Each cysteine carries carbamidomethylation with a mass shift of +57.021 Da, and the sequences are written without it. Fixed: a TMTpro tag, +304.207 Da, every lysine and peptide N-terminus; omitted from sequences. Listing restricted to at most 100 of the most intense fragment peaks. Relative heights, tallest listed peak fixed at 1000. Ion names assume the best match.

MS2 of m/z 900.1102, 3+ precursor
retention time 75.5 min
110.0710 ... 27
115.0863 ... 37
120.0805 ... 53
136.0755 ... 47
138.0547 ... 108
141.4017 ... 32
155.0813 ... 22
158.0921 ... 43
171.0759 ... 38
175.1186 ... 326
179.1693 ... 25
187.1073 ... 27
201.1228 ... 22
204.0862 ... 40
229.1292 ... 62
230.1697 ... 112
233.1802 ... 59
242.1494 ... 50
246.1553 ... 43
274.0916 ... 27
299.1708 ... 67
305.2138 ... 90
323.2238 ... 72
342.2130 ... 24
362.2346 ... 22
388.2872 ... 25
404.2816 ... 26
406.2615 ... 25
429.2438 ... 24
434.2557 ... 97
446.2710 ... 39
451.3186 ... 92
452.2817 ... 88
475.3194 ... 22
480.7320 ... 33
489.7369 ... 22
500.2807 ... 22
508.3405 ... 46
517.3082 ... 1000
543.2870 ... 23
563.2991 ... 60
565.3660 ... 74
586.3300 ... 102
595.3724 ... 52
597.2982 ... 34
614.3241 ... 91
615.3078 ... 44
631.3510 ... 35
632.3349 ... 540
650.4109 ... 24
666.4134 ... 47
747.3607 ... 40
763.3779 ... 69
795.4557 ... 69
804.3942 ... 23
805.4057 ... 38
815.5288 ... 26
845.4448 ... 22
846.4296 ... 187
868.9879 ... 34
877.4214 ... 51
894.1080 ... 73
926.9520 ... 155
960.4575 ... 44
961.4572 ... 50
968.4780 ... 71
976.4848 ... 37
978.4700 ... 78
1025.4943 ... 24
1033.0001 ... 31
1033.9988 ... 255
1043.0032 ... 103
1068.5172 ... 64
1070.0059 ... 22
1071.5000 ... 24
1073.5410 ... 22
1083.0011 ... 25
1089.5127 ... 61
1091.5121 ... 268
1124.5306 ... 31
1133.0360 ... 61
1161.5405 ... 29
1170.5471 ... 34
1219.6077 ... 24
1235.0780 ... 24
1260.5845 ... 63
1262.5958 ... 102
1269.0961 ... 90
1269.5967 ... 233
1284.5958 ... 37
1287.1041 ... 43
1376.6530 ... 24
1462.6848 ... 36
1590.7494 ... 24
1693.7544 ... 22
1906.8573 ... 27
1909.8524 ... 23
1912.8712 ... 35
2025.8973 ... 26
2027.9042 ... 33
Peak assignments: 175.1186: y1 +R; 246.1553: y2 +A; 446.2710: y4 +SL; 517.3082: y5 +A; 632.3349: y6 +N[Deamidated]; 747.3607: y7 +D; 846.4296: y8 +V; 961.4572: y9 +D; 1089.5127: y10 +Q; 804.3942: y14(2+); 968.4780: y17(2+) +NTL; 1033.0001: y18(2+) +E; 1068.5172: y19(2+) +A; 1133.0360: y20(2+) +E; 434.2557: b1 +E; 563.2991: b2 +E; 763.3779: b4 +AE; 877.4214: b5 +N; 978.4700: b6 +T; 1219.6077: b8 +LQ; 805.4057: b11(2+) +SFR; 926.9520: b13(2+) +QD; 976.4848: b14(2+) +V; 1033.9988: b15(2+) +D; 1091.5121: b16(2+) +N[Deamidated]; 1170.5471: b18(2+) +AS; 1262.5958: b20(2+) +LA; 158.0921: y1-17; 229.1292: y2-17; 342.2130: y3-17; 429.2438: y4-17; 500.2807: y5-17; 614.3241: y6-18; 615.3078: y6-17; 1071.5000: y10-18; 1462.6848: y13-17; 1590.7494: y14-17; 1124.5306: y20-17(2+); 960.4575: b6-18; 1073.5410: b7-18; 1025.4943: b15-17(2+); 1083.0011: b16-17(2+); 1161.5405: b18-18(2+); 406.2615: a1; 894.1080: parent-18(3+); 201.1228: internal-SL; 242.1494: internal-LQ; 120.0805: imm(F); 305.2138: tag ion
Shortlist:
1. EEAENTLQSFRQDVDN[Deamidated]ASLAR | almost certain
Modified residues: deamidation on N16
Formula: C106[13C]7H181N31[15N]2O43
Mass error: -2.9 ppm
Explained intensity: 66%
Bond coverage: 18 of 20
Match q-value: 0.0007
From protein: Vimentin (VIM, P08670)
Protein positions: 197-217
Species: Homo sapiens
Order taken from the database: S9-R11

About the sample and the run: Sampled organism(s): Homo sapiens. Enzyme: trypsin. Tandem mass spectra were obtained on Orbitrap Exploris 480 by means of HCD fragmentation.